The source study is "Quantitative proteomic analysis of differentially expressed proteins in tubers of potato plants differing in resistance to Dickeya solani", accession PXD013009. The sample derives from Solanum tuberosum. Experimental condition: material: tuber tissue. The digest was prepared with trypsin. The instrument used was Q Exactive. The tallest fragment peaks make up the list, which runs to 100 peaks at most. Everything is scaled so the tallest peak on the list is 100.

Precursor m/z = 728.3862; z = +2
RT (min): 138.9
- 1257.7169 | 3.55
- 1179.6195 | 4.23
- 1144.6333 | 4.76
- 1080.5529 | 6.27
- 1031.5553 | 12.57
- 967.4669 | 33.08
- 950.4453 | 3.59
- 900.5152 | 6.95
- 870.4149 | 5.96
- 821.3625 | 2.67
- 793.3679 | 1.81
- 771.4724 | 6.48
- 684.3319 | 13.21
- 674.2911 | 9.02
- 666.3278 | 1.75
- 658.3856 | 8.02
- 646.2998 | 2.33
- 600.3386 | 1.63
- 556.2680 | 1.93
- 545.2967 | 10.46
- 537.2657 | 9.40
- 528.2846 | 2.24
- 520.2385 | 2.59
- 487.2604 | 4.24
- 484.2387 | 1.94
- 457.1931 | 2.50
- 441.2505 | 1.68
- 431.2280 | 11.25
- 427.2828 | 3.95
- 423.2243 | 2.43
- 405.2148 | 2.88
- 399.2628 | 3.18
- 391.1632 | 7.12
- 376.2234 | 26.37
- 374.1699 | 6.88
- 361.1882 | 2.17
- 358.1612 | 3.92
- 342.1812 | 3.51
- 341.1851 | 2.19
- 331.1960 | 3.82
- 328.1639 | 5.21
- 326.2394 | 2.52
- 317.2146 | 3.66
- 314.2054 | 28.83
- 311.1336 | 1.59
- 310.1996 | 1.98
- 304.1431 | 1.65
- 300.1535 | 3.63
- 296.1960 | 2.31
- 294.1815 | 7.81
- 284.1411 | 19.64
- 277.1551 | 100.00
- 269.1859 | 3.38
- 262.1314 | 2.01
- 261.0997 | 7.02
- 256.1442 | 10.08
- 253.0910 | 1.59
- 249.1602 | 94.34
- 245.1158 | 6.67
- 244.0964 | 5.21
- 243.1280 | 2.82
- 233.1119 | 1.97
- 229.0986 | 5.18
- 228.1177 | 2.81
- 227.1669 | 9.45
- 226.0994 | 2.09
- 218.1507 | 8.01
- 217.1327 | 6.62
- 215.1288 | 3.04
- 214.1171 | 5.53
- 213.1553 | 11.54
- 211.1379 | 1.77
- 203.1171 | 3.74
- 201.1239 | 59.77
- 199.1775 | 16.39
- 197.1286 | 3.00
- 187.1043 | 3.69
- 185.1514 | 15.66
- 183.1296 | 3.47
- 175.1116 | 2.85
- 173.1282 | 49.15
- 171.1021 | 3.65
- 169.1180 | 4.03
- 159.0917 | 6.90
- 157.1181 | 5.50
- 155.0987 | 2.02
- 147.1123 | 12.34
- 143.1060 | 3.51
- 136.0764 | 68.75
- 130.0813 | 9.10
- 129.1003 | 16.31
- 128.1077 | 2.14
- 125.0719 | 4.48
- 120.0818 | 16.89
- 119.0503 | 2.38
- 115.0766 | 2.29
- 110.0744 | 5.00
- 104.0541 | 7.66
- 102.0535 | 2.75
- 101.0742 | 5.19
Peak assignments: y1 +K at 147.11, y2 +F at 294.18, y3 +E at 423.22, y4 +N at 537.27, y5 +F at 684.33, y6 +W at 870.41, y7 +P at 967.47, y7^2 at 484.24, y8 +L at 1080.55, y9 +V at 1179.62, b2 +YI at 277.16, b3 +V at 376.22, y3-H2O at 405.21, y4-NH3 at 520.24, y5-H2O at 666.33, y7-NH3 at 950.45, a2 at 249.16, int. PW-CO at 256.14, int. PW at 284.14, int. FNE at 391.16, int. PWFNE at 674.29, int. PWFNEF at 821.36, imm(E) at 102.05, imm(F) at 120.08, imm(Y) at 136.08, imm(W) at 159.09
Ranked matches:
  YIVLPWFNEFK, 99%
Chemical formula: C75H102N14O16
Theoretical neutral mass: 1454.7598 Da
Mass error: -1.4 ppm
Backbone bonds with an ion: 9 of 10
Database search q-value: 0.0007
Protein match: tyrosine--tRNA ligase (KY290_003235, A0ABQ7WSC1)
Position in protein: 311-321
Taxon: Solanum tuberosum
Neutral mass: 1454.758 Da
Order not fixed by the main ion series: Y1-I2